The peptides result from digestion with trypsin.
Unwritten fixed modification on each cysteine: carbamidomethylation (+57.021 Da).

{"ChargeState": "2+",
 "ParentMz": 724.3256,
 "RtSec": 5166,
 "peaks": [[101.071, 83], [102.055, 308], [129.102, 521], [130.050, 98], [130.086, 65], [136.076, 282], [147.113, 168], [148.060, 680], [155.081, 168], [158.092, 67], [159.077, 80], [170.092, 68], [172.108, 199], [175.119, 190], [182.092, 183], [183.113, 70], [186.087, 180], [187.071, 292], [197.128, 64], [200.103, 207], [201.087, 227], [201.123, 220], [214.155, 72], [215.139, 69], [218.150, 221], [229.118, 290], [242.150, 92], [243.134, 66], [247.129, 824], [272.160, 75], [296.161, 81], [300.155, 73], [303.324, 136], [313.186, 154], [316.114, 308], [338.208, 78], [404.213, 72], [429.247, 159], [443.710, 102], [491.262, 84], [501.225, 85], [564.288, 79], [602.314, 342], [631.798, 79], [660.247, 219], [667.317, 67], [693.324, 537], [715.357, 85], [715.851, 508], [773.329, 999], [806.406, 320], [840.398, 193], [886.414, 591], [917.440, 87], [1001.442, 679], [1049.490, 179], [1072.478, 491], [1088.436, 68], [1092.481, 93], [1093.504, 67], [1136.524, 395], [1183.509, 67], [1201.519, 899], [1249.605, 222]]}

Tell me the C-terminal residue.
Glutamate, i.e. E.

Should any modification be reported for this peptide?
No modification to report.

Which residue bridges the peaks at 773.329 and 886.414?
The spacing of 113.085 matches leucine or isoleucine (L/I), whose residue mass is 113.084.

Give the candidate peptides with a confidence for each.
KADDDDIIDAEVE
Chance of being right: 99%

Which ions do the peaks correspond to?
148.06 -> y1, 247.13 -> y2, 660.25 -> b6, 773.33 -> b7, 886.41 -> b8, 443.71 -> b8^2, 1001.44 -> b9, 501.23 -> b9^2, 1072.48 -> b10, 1201.52 -> b11, 130.05 -> y1-18, 229.12 -> y2-18, 183.11 -> b2-17, 1183.51 -> b11-18, 159.08 -> int AD-28, 187.07 -> int AD, 201.09 -> int AE, 300.16 -> int IDA, 316.11 -> int DAE, 102.06 -> imm(E)

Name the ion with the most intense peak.
Peak at m/z 773.329, assigned b7: the first 7 residues (KADDDDI), charge 1+.

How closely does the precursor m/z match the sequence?
With a calculated m/z of 724.3254, the error comes to +0.3 ppm.

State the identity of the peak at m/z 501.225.
m/z 501.225 is labelled b9^2, which refers to the first 9 residues (KADDDDIID), charge 2+.